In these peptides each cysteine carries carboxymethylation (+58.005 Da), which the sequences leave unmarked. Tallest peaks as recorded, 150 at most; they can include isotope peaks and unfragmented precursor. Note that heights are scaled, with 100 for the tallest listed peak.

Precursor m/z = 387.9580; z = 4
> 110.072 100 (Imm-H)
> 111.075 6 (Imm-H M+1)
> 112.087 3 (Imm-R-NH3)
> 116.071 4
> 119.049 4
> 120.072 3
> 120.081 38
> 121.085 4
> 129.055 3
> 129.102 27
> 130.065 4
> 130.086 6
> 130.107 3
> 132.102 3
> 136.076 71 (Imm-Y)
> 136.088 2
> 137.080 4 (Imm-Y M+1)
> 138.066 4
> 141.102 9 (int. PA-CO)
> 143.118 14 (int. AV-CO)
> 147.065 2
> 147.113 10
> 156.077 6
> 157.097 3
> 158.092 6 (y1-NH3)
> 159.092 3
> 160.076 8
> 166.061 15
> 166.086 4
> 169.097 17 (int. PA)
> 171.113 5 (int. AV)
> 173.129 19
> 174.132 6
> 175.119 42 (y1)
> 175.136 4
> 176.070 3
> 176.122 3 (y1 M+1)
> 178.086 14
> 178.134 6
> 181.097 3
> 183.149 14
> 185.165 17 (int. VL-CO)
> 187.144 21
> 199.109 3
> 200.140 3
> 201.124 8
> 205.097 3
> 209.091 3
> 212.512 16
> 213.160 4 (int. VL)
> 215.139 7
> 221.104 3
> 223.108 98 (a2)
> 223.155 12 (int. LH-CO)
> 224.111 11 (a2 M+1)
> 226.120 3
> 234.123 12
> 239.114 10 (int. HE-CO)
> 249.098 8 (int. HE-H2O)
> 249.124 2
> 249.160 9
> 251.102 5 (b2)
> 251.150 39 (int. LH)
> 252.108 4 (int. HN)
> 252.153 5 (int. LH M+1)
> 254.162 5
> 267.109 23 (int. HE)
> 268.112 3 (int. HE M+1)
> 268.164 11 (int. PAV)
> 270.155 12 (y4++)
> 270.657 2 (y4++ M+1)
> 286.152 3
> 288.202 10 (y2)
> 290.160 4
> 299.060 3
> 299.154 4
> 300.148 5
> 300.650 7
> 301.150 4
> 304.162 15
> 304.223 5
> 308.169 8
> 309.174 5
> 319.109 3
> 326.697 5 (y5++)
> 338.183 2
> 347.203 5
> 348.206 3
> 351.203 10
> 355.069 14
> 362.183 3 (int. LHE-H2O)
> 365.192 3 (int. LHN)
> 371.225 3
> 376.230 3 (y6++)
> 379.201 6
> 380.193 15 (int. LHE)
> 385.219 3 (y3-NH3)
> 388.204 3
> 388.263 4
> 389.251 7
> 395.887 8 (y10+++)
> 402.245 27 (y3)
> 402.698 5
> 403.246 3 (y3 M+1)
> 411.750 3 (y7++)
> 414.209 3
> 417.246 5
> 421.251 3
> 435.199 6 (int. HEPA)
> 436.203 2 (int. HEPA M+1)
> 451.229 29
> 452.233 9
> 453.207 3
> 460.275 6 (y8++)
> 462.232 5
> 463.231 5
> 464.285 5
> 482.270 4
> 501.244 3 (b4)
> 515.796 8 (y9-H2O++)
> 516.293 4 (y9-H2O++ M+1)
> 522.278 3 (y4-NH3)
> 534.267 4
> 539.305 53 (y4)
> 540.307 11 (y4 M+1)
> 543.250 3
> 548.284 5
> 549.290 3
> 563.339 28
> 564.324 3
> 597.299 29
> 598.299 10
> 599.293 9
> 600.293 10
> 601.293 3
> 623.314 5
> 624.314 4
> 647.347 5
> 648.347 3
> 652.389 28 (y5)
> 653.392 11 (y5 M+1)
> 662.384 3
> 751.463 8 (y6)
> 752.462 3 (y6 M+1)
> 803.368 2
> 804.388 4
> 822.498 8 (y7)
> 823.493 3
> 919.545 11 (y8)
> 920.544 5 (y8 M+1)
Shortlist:
#1 SYLHEPAVLHNLR: fairly high
Modified residues: none; Monoisotopic mass: 1547.8209 Da; Backbone bonds with an ion: 11 of 12; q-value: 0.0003; Order not shown by the fragments: S1-Y2

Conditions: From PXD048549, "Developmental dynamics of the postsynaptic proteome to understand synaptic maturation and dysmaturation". Organisms in this study: Callithrix jacchus and Mus musculus. Sample conditions: health: normal; time: adult; extract: postsynaptic density fraction. Protease for the digest: trypsin. Instrument used: Q Exactive HF-X. Fragmentation used: HCD.